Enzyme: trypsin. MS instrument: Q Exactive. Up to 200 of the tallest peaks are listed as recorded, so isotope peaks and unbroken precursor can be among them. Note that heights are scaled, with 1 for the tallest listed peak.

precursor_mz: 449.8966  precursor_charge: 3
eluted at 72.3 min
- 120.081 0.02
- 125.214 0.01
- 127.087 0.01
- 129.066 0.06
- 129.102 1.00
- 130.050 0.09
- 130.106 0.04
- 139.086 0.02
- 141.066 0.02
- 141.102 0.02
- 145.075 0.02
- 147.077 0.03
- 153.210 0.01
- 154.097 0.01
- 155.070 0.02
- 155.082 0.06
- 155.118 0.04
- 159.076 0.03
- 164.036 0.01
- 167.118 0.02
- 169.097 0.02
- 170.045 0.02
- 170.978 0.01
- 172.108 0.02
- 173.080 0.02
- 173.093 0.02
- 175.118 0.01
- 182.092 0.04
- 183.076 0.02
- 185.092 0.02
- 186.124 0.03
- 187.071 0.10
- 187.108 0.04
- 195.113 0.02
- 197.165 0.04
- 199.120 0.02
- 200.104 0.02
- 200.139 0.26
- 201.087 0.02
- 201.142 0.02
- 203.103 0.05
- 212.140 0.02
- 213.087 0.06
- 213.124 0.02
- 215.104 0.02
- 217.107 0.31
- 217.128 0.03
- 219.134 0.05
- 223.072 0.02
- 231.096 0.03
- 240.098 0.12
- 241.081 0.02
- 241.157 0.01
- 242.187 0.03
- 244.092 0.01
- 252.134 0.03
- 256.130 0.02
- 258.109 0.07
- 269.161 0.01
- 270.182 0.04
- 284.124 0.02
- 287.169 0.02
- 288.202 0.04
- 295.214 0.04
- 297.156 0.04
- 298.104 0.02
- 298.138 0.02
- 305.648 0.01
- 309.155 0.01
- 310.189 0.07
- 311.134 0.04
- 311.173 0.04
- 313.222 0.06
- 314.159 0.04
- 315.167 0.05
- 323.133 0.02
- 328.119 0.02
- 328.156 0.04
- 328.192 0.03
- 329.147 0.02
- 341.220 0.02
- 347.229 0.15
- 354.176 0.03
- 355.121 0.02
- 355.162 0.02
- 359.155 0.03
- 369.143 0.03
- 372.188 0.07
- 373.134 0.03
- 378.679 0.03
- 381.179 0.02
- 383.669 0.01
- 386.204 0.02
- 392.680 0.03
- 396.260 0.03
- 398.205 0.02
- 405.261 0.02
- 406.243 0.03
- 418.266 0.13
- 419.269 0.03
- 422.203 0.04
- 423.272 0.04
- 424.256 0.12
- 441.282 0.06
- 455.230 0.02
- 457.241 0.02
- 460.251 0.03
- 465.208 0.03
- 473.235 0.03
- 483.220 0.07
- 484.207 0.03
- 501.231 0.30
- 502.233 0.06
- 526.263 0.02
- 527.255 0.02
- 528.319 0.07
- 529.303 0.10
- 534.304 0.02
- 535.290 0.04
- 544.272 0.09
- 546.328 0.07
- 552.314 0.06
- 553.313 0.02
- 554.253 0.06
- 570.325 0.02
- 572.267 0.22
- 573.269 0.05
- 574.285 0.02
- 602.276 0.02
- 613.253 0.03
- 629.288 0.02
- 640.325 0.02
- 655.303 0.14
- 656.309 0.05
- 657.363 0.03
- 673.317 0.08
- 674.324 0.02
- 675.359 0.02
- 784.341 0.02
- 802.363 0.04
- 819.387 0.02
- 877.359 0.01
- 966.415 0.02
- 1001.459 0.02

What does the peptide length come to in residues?
13 residues in total.

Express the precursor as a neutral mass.
A neutral mass of 1346.668 Da follows from (m/z − 1.00728) × 3.

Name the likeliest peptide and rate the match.
1. KGEGEATEQAKLS	0.99

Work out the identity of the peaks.
* 219.134 = y2
* 347.229 = y3
* 418.266 = y4
* 546.328 = y5
* 186.124 = b2
* 315.167 = b3
* 372.188 = b4
* 501.231 = b5
* 572.267 = b6
* 673.317 = b7
* 802.363 = b8
* 1001.459 = b10
* 528.319 = y5-H2O
* 529.303 = y5-NH3
* 657.363 = y6-H2O
* 169.097 = b2-NH3
* 297.156 = b3-H2O
* 298.138 = b3-NH3
* 354.176 = b4-H2O
* 355.162 = b4-NH3
* 483.220 = b5-H2O
* 484.207 = b5-NH3
* 554.253 = b6-H2O
* 655.303 = b7-H2O
* 328.156 = b7-H2O(2+)
* 784.341 = b8-H2O
* 392.680 = b8-H2O(2+)
* 287.169 = a3
* 473.235 = a5
* 544.272 = a6
* 240.098 = GEA-H2O internal
* 244.092 = GEG internal
* 258.109 = GEA internal
* 311.134 = EQA-H2O internal
* 313.222 = AKL internal
* 329.147 = EQA internal
* 359.155 = TEQ internal
* 373.134 = GEGE internal
* 441.282 = QAKL internal
* 457.241 = EQAK internal
* 419.269 = y4 iso1
* 502.233 = b5 iso1
* 573.269 = b6 iso1
* 656.309 = b7-H2O iso1
* 674.324 = b7 iso1

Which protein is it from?
Glutathione peroxidase (AFUB_036900, B0XWZ0, Aspergillus fumigatus), residues 223 to 235.

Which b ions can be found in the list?
b2, b3, b4, b5, b6, b7, b8 and b10.

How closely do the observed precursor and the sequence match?
Error +0.1 ppm vs. calculated m/z 449.8965.

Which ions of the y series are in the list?
y2, y3, y4 and y5.